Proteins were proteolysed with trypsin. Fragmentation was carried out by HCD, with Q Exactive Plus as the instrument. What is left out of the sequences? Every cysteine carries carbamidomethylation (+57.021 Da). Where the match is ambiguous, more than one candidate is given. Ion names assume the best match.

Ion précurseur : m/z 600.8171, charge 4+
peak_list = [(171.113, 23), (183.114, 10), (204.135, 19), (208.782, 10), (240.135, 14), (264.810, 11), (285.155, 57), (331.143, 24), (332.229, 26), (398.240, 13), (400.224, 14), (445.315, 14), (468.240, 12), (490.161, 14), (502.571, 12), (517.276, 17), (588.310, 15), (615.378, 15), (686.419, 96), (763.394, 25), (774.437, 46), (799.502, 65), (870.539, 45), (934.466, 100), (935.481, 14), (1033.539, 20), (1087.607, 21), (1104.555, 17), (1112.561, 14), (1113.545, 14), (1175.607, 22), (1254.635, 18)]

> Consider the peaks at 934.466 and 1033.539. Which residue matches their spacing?
With a residue mass of 99.068, valine (V) matches the gap of 99.073.

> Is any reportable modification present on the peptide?
None to report.

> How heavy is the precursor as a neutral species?
Evaluating 4 × (m/z − 1.00728) gives 2399.239 Da.

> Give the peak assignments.
- y(2), 204.14
- y(3), 332.23
- y(4), 445.32
- y(7), 774.44
- y(8), 934.47
- y(9), 1033.54
- y(9)++, 517.28
- y(11), 1175.61
- y(11)++, 588.31
- b(2), 171.11
- b(3), 285.16
- b(4), 398.24
- b(11), 1112.56
- y(18)-H2O++, 935.48
- internal VCDD, 490.16

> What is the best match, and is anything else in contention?
LGNLDAEKAEAIAAVCDDVLKGK
Match probability: 99%
Alternative assignments: none close
Probably co-isolated: IGCAIAIDVLR, charge 2, m/z 600.84; its peaks: b(3) 331.14, y(6) 686.42, y(7) 799.50, y(8) 870.54